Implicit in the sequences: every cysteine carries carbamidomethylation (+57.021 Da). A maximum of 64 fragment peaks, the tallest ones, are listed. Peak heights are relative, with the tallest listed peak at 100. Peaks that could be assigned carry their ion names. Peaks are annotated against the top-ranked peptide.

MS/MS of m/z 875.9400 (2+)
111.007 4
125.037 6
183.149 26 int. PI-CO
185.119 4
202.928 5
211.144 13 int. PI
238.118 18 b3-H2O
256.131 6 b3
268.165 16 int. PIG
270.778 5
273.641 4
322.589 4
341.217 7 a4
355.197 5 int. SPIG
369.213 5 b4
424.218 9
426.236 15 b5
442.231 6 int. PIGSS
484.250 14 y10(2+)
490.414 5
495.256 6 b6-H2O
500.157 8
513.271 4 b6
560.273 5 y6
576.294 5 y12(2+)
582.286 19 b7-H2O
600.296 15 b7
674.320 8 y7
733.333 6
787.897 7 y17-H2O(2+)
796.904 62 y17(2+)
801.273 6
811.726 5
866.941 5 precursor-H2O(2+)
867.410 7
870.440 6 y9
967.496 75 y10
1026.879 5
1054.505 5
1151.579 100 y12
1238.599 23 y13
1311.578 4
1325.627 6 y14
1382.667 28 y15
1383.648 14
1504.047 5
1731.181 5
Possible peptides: {"ASPIGSSPSPPVNGGNNAK": "99%"}
PTMs: none; Formula: C73H119N23O27; Matched intensity: 81%; Organism: Homo sapiens; Residues the ladder does not order: A1-S2, P8-S9, P11-V12, G14-K19

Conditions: The sample is from Homo sapiens. Sample conditions: strain: HEK293T; medium: DMEM with 10% fetal calf serum and 2 mM glutamine; method: Q Exactive, HCD, label-free. Fragmentation mode: HCD.